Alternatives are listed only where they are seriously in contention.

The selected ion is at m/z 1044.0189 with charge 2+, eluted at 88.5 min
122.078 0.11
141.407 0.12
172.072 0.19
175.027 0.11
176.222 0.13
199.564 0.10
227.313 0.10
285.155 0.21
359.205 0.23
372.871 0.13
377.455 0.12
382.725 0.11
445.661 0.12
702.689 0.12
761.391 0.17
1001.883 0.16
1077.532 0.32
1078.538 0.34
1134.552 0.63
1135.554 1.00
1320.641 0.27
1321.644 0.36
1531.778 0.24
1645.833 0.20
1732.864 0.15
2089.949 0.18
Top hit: GNLASGGPLWGPGYATTQPSR, 90%
Chemical formula: C92H139N27O29
Monoisotopic mass: 2086.0232 Da
Explained intensity: 43%
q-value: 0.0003
From protein: Transcription factor SOX-15 (SOX15, O60248)
Location: 139-159
Species: Homo sapiens
Neutral mass: 2086.023 Da
Matched peaks: 172.072 [b2+] | 285.155 [b3+] | 359.205 [y3+] | 1077.532 [y10+] | 1078.538 [y10+ M+1] | 1134.552 [y11+] | 1320.641 [y12+] | 1321.644 [y12+ M+1]

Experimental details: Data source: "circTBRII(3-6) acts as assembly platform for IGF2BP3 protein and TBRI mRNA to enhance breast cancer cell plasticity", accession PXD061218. Biological source: Homo sapiens. Sample conditions: strain: MDA-MB-231; material: cell lysate; extract: RNA pull-down with biotinylated antisense probe, on-bead tryptic digest. Proteins were proteolysed with trypsin. MS2 spectra: HCD, acquired on Orbitrap Exploris 480.